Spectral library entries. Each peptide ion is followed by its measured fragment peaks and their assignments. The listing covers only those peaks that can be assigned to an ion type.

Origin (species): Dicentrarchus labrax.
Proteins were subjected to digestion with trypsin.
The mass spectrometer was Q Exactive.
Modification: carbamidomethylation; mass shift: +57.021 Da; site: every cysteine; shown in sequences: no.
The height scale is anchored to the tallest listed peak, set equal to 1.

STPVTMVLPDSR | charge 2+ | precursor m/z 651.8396
161.092|0.12 <a2+>
175.119|0.43 <y1+>
189.087|0.11 <b2+>
262.151|1.00 <y2+>
268.129|0.11 <b3-H2O+>
280.165|0.23 <TPV-H2O internal>
298.176|0.29 <TPV internal>
332.164|0.12 <VTM internal>
429.216|0.14 <PVTM internal>
474.230|0.46 <y4+>
587.316|0.48 <y5+>
686.381|0.50 <y6+>
817.422|0.33 <y7+>
918.472|0.99 <y8+>
1114.591|0.12 <y10+>
Match confidence: 99%

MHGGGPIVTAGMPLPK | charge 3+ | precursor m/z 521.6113
110.072|0.13 <Imm-H>
129.102|0.54 <y1-H2O+>
130.086|0.08 <y1-NH3+>
145.097|0.23 <TA-CO internal>
147.113|0.19 <y1+>
173.092|0.12 <TA internal>
173.128|0.13 <VT-CO internal>
183.113|0.14 <VT-H2O internal>
183.149|0.17 <PI-CO internal>
201.123|0.12 <VT internal>
211.144|0.09 <PI internal>
226.155|0.20 <y2-H2O+>
230.113|0.09 <TAG internal>
244.165|1.00 <y2+>
269.106|0.24 <b2+>
269.117|0.11 <b6++>
286.122|0.11 <GMP internal>
416.710|0.07 <b9-H2O++>
440.171|0.46 <b5+>
454.302|0.49 <y4+>
537.224|0.22 <b6+>
585.342|0.08 <y5+>
622.312|0.34 <a7+>
632.296|0.08 <b7-H2O+>
642.364|0.60 <y6+>
650.307|1.00 <b7+>
713.401|0.39 <y7+>
721.382|0.07 <a8+>
749.375|0.22 <b8+>
814.448|0.46 <y8+>
832.410|0.06 <b9-H2O+>
913.514|0.06 <y9+>
Match confidence: 99%